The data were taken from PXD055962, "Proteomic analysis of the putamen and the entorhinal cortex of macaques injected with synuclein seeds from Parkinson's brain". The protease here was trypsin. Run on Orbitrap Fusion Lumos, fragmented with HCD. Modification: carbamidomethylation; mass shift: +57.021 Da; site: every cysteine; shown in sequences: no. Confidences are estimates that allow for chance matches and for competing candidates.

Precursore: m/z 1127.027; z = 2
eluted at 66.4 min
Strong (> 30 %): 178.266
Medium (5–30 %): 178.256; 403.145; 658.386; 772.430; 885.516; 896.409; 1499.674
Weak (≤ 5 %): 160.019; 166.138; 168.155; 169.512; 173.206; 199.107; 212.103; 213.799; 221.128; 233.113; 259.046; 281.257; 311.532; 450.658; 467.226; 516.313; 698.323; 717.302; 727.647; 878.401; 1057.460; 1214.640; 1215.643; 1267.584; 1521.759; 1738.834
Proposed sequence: SAEDLTDGSYDDVLNAAQLQK [probable]
Formula: C94H149N25O39 | Monoisotopic mass: 2252.0445 Da | Bonds covered: 7 of 20 | Source protein: Armadillo repeat-containing protein 10 (ARMC10, A0A096MZP9) | Residues: 45-65
What each peak is:
b(4): 403.145
y(4): 516.313
y(6): 658.386
y(7): 772.430
y(8): 885.516
y(11): 1214.640
y(11) iso1: 1215.643
y(14): 1521.759